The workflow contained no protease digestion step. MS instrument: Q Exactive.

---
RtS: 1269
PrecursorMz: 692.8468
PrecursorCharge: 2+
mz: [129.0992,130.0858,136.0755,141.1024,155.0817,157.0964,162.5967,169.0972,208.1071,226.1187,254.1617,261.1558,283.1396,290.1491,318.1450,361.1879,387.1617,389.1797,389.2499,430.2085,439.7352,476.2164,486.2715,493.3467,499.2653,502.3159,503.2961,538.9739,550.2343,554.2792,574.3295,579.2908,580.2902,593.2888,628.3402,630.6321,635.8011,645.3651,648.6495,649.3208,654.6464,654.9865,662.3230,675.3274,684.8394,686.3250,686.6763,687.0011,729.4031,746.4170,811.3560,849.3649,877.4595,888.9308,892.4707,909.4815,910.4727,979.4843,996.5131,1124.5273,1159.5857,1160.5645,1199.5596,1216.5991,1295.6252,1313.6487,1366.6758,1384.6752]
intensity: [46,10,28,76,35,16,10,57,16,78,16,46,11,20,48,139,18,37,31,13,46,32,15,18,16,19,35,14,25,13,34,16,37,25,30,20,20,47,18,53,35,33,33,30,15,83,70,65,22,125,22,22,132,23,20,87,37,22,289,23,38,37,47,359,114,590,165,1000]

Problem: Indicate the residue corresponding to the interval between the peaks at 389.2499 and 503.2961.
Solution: The residue matching the gap of 114.0462 is asparagine (N), residue mass 114.0429.

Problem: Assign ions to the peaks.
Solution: 261.1558 y2 +NK, 389.2499 y3 +K, 503.2961 y4 +N, 574.3295 y5 +A, 645.3651 y6 +A, 746.4170 y7 +T, 909.4815 y8 +Y, 996.5131 y9 +S, 1159.5857 y10 +Y, 580.2902 y10 2+, 1216.5991 y11 +G, 1313.6487 y12 +P, 169.0972 b2 +AP, 226.1187 b3 +G, 389.1797 b4 +Y, 476.2164 b5 +S, 811.3560 b8 +YTA, 1124.5273 b11 +ANK, 130.0858 y1-NH3, 486.2715 y4-NH3, 628.3402 y6-NH3, 979.4843 y9-NH3, 1199.5596 y11-NH3, 1295.6252 y12-H2O, 208.1071 b3-H2O, 141.1024 a2, 361.1879 a4, 155.0817 PG internal, 318.1450 PGY internal, 136.0755 imm(Y)

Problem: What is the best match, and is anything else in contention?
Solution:
1. APGYSYTAANKNK	0.99